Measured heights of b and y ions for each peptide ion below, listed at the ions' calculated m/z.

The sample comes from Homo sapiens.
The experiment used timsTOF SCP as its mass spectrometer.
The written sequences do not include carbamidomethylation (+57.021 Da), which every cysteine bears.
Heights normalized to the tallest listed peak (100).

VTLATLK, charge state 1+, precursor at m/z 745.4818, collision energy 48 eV
201.123 : 75 = b2
260.197 : 56 = y2
314.207 : 63 = b3
361.245 : 100 = y3
385.245 : 82 = b4
432.282 : 64 = y4
486.292 : 85 = b5
545.366 : 37 = y5
599.376 : 33 = b6
646.413 : 77 = y6

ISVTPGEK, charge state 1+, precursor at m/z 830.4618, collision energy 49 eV
300.192 : 28 = b3
333.177 : 42 = y3
401.239 : 30 = b4
430.230 : 100 = y4
531.277 : 33 = y5
630.346 : 34 = y6
684.356 : 19 = b7
717.378 : 22 = y7

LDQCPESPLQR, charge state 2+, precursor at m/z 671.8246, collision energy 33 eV
229.118 : 76 = b2
303.178 : 98 = y2
513.314 : 59 = y4
517.208 : 77 = b4
600.346 : 93 = y5
743.303 : 86 = b6
826.442 : 89 = y7
830.335 : 66 = b7
986.472 : 65 = y8
1114.531 : 100 = y9

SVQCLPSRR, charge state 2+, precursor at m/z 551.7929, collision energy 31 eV
315.166 : 74 = b3
475.197 : 100 = b4
515.305 : 80 = y4
588.281 : 58 = b5
628.389 : 64 = y5
788.420 : 84 = y6
916.478 : 23 = y7
928.467 : 24 = b8

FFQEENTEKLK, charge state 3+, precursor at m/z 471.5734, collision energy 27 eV
388.292 : 29 = y3
423.203 : 56 = b3
431.237 : 82 = y7 2+
495.759 : 100 = y8 2+
517.334 : 26 = y4
559.788 : 89 = y9 2+
618.382 : 73 = y5
633.322 : 87 = y10 2+
681.288 : 61 = b5
732.425 : 48 = y6
861.468 : 44 = y7
990.510 : 38 = y8

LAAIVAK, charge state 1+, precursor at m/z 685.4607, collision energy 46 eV
256.166 : 89 = b3
317.218 : 100 = y3
369.250 : 37 = b4
430.302 : 56 = y4
468.318 : 66 = b5
501.340 : 94 = y5
539.355 : 58 = b6
572.377 : 50 = y6

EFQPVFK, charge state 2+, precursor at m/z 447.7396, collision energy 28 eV
294.181 : 43 = y2
393.250 : 39 = y3
490.302 : 100 = y4
618.361 : 21 = y5
765.429 : 26 = y6